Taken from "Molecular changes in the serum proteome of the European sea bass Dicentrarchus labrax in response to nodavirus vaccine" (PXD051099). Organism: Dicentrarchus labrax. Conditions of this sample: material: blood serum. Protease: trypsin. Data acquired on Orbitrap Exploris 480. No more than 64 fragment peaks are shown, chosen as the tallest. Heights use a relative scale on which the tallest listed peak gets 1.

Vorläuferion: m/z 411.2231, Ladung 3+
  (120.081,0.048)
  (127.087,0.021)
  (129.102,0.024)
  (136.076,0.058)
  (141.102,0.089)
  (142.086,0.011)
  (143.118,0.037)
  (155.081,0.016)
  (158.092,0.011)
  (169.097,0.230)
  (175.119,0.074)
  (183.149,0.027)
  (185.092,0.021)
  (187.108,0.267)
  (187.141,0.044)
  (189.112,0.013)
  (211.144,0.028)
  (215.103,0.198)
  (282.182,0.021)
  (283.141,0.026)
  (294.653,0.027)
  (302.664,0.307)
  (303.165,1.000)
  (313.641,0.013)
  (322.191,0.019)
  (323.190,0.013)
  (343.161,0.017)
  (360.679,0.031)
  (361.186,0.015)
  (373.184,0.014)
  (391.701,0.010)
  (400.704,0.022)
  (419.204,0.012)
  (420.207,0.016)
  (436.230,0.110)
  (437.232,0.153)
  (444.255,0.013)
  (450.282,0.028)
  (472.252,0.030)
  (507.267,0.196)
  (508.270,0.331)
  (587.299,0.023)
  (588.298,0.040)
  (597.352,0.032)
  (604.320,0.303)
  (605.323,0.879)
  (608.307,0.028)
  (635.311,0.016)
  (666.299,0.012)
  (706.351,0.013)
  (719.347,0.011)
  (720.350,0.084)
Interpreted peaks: 175.119 = y_1 +R | 450.282 = y_3 +FK | 597.352 = y_4 +F | 373.184 = b_3 +RES | 472.252 = b_4 +V | 635.311 = b_5 +Y | 158.092 = y_1-NH3 | 444.255 = a_4 | 120.081 = Imm-F | 136.076 = Imm-Y
Interpretation: RESVYFFKR (90%)
Mods: none; Elemental formula: C58H86N16O14; Monoisotopic mass: 1230.6509 Da; Precursor mass error: -2.8 ppm; Share of listed intensity explained: 6%; Backbone bonds with an ion: 5 of 8; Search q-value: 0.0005; From protein: Proteoglycan 4b (prg4b, A0A8C4IS11); Observed mass: 1230.647 Da
Probably mixed in: VDPANFR, charge 2, m/z 409.71; its peaks: 215.103 = b_2 | 436.230 = y_3 | 507.267 = y_4 | 604.320 = y_5 | 719.347 = y_6